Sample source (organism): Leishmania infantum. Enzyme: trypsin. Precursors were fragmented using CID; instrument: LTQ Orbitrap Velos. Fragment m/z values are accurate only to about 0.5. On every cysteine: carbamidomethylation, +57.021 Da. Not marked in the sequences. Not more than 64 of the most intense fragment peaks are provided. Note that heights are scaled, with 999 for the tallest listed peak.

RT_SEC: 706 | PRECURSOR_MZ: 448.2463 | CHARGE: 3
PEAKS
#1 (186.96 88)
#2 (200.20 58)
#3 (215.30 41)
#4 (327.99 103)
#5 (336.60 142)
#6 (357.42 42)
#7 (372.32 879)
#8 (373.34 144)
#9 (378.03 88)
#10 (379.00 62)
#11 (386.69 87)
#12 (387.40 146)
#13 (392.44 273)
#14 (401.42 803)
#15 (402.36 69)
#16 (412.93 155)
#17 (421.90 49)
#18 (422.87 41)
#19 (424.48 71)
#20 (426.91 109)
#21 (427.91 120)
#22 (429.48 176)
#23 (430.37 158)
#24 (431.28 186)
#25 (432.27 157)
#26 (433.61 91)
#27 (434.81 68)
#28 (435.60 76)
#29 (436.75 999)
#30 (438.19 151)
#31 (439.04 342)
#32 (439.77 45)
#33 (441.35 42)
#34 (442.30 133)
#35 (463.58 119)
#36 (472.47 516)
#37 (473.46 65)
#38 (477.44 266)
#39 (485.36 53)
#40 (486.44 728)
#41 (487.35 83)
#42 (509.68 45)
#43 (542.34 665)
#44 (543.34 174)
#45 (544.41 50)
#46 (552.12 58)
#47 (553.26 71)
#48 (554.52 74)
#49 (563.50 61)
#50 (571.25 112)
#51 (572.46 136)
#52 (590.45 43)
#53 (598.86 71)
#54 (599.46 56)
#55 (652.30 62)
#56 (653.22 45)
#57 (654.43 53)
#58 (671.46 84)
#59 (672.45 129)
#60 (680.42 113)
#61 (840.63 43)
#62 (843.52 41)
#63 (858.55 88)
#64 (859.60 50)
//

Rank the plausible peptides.
AKLEETEGIPQK - 0.99

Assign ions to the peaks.
186.96,y3++
200.20,b2
336.60,y6++ or b6++
372.32,y3
373.34,y3 13C
386.69,y7++
392.44,b7-H2O++
401.42,b7++
477.44,b9-H2O++
485.36,y4
486.44,b9++
542.34,y5
543.34,y5 13C
553.26,b5-H2O
571.25,b5
572.46,y10++
598.86,b11++
671.46,y6
672.45,b6
858.55,b8
859.60,b8 13C

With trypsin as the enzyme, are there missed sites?
Cleavage did not occur after K2; the total is 1.

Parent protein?
Ubiquitin-like_protein (LINF_340026400, A0A6L0XQB1), residues 31 to 42.

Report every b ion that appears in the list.
b2, b5, b6, b7, b8, b9 and b11.

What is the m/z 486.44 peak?
At m/z 486.44: b9++, corresponding to the first 9 residues (AKLEETEGI), charge 2+.